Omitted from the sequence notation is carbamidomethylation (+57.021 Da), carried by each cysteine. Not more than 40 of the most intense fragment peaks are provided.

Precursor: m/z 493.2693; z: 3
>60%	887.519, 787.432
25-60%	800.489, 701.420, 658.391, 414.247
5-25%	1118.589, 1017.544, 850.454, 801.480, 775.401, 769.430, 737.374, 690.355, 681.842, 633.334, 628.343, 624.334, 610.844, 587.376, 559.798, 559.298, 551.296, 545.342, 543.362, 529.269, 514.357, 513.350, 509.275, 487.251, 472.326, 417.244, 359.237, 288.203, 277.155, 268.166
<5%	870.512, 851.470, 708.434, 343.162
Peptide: AGVSHVWLVDPAAR - 0.90
Modifications: none
Elemental formula: C67H104N20O18
Monoisotopic mass: 1476.7837 Da
Cleavages seen: 5 of 13
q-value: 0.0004
Identified fragments: 414.247 y4, 529.269 y5, 850.454 b8, 737.374 b7, 628.343 y6, 551.296 b6
Apparently also in the isolation window: VSVNDLIVK (2+), giving 587.376 y5, 701.420 y6, 800.489 y7, 887.519 y8

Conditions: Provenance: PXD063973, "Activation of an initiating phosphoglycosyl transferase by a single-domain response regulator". Material from Myxococcus xanthus DK 1622 was analysed. Sample conditions: strain: DK1622 background; material: cells. Digestion protease: trypsin. Acquisition details: instrument Orbitrap Exploris 480, fragmentation HCD.